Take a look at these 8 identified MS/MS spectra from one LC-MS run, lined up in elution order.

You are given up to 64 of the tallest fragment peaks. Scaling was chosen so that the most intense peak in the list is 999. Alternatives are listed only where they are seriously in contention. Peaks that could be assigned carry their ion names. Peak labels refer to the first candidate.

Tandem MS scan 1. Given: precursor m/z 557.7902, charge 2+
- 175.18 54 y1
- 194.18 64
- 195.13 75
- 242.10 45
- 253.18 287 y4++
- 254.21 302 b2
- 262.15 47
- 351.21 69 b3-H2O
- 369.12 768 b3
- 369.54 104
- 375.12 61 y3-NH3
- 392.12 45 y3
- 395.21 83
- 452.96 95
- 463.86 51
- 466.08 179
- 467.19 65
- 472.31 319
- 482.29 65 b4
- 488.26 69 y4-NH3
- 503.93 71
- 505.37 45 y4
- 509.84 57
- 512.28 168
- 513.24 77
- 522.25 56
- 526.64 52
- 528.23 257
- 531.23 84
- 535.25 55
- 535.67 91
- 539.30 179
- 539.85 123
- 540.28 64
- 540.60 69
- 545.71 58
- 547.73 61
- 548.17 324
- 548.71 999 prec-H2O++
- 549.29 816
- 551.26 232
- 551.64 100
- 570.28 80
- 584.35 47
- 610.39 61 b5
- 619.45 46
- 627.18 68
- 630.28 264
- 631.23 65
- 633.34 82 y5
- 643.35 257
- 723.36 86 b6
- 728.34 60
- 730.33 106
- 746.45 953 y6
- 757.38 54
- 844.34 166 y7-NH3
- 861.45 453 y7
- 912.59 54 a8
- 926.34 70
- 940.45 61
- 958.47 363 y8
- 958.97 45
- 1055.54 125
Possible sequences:
1. RPDLQLC(+57.02)GR: 99%
Modified residues: carbamidomethylation on C7
Precursor mass error: -4.9 ppm
Species: Prymnesium parvum

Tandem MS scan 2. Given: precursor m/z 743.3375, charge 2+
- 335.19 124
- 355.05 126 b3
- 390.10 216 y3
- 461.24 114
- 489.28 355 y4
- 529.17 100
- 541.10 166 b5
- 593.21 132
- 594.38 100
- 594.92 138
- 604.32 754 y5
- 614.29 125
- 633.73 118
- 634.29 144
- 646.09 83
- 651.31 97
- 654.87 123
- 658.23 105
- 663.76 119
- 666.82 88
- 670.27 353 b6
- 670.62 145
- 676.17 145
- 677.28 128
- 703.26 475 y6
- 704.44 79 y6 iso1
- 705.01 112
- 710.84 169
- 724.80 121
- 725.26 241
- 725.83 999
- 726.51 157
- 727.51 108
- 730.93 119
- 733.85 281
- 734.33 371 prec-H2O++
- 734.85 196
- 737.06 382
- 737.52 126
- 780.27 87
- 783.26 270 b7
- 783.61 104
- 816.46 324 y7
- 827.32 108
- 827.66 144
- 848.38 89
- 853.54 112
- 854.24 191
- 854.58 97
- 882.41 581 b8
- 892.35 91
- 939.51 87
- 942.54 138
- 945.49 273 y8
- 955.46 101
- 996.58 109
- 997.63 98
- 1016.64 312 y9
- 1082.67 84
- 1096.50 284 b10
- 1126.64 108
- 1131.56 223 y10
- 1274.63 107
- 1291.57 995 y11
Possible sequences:
1. GHC(+57.02)DAELVDVTNR: 99%
Modified residues: carbamidomethylation on C3
Precursor mass error: -4.9 ppm
Species: Prymnesium parvum

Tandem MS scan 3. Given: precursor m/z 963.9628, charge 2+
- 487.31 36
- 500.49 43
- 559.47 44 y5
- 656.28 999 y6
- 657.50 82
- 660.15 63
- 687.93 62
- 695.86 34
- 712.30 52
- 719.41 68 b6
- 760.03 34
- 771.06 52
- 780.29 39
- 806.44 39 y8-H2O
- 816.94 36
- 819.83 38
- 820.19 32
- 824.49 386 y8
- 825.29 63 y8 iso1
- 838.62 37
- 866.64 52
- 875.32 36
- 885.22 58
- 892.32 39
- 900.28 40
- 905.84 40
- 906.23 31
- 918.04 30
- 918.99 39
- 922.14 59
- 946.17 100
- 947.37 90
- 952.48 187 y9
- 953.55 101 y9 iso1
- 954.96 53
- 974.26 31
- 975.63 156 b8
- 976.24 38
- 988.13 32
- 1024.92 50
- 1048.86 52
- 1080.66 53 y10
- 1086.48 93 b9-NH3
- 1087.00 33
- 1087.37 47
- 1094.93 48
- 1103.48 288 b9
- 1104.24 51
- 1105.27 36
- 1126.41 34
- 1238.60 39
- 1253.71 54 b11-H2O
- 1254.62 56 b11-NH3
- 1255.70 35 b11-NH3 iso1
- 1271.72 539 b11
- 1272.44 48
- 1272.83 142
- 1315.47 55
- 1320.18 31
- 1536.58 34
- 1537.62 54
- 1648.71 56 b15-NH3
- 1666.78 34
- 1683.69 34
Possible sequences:
1. SFVEQQQQQPAPPAESR: 90%
Modified residues: none
Precursor mass error: -6.3 ppm
Species: Prymnesium parvum

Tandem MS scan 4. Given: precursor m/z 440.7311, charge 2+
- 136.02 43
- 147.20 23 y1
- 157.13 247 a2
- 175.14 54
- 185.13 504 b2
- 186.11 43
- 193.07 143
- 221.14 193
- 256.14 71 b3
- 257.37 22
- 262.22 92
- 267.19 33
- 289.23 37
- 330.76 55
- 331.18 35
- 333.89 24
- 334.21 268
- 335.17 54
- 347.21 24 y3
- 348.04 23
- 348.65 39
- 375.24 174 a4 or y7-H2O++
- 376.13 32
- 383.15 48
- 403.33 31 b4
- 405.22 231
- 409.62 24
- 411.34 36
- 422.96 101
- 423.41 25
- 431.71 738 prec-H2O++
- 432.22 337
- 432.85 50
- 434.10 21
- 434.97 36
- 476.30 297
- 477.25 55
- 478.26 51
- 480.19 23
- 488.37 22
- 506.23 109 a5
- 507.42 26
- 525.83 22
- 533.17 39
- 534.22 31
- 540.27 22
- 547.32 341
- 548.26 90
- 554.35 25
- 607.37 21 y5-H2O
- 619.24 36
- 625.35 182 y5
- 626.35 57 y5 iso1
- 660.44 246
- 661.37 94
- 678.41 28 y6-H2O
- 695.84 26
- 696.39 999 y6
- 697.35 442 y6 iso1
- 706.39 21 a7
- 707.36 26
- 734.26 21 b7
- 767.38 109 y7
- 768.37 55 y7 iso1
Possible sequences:
1. LAAFMAEK: 99%
Modified residues: none
Precursor mass error: -5.4 ppm
Species: Prymnesium parvum

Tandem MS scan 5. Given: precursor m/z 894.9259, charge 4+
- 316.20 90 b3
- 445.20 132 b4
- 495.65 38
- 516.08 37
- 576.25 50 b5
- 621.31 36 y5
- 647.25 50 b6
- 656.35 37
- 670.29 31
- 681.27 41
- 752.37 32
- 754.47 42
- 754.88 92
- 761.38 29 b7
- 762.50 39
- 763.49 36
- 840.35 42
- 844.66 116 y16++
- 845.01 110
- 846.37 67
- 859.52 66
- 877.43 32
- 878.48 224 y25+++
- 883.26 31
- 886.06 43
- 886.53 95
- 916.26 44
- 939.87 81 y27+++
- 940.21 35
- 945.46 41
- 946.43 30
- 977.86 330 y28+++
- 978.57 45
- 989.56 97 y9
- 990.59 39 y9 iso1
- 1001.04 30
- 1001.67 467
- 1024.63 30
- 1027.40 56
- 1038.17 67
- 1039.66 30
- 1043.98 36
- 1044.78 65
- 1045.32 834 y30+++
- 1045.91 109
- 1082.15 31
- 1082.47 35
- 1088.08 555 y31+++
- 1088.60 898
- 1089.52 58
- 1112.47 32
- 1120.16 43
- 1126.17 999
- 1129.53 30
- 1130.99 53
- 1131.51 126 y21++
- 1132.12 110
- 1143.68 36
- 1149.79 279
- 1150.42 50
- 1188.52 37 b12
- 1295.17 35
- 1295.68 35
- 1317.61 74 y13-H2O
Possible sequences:
1. MAIEMANAIGGEKPVDYVNTHGTSTPVGDTMELK: 90%
Modified residues: none
Precursor mass error: -5.6 ppm
Species: Prymnesium parvum

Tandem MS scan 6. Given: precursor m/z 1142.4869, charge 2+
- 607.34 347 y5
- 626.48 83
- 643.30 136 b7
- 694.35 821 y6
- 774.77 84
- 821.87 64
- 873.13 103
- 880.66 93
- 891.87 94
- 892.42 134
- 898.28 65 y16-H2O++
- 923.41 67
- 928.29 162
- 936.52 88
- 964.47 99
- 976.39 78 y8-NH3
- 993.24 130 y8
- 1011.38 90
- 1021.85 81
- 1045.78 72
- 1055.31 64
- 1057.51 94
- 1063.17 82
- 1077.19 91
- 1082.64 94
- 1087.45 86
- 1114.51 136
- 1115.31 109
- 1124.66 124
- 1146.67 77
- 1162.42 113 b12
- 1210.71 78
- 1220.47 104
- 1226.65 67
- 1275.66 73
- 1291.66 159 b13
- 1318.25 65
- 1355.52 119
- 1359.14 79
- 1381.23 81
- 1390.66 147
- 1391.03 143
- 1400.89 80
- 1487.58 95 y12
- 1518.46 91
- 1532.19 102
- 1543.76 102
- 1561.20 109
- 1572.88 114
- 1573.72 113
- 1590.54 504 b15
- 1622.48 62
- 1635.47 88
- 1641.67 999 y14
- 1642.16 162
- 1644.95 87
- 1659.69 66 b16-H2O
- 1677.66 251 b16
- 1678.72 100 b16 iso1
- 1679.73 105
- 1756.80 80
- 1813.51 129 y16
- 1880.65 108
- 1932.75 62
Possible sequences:
1. GVENAGDPGSDYELWSPYDGR: 99%
Modified residues: none
Precursor mass error: -5.4 ppm
Species: Prymnesium parvum

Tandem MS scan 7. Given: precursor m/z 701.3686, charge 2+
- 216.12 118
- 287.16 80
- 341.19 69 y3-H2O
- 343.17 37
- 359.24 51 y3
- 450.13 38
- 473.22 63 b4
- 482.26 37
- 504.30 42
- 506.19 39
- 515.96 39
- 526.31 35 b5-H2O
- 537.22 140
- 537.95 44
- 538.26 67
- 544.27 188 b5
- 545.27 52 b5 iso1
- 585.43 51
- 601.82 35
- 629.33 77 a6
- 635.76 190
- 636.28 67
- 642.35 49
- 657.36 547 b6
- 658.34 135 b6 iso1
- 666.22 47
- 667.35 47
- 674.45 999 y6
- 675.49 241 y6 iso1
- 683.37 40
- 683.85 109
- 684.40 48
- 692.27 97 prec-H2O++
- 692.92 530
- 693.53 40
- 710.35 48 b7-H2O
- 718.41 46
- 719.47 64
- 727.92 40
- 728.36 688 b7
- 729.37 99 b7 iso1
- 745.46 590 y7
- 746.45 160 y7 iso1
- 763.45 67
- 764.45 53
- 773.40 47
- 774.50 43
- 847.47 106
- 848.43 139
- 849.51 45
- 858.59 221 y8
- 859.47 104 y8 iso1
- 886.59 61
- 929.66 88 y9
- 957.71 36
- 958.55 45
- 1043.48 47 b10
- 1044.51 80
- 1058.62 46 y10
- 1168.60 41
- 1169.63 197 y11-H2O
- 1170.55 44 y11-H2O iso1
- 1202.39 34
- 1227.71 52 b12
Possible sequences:
1. DVEEALAPAFAIR: 99%
Modified residues: none
Precursor mass error: -5.2 ppm
Species: Prymnesium parvum

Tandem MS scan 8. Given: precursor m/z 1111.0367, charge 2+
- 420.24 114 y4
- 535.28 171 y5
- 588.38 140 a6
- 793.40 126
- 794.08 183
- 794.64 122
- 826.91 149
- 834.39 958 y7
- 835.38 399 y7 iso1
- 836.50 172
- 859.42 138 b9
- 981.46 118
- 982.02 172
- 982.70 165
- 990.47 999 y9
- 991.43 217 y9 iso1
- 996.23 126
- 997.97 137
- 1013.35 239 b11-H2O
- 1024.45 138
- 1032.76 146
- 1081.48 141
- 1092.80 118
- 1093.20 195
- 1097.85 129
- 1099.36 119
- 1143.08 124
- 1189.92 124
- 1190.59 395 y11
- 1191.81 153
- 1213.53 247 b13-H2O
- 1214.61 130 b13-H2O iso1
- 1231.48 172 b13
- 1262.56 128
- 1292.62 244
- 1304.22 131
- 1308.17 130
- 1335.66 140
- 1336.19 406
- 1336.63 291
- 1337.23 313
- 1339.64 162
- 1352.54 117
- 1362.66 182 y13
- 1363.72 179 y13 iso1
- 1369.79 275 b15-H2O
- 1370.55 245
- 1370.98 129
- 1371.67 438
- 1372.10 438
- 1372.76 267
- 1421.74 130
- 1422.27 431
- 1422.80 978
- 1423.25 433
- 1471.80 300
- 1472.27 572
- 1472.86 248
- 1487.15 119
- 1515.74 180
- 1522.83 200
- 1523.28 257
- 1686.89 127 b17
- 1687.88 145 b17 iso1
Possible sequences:
1. IASENTGGETATVGVWIDTGSR: 90%
Modified residues: none
Precursor mass error: -3.2 ppm
Species: Prymnesium parvum

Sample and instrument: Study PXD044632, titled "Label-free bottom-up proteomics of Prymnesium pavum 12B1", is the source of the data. This sample is of Prymnesium parvum origin. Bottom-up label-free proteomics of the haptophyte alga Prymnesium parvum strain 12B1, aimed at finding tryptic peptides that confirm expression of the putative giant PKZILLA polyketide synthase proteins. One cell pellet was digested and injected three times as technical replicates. Proteolysis: trypsin. The instrument in this experiment was Orbitrap Fusion; ions were fragmented by CID. Expect fragment mass errors of up to 0.5 m/z.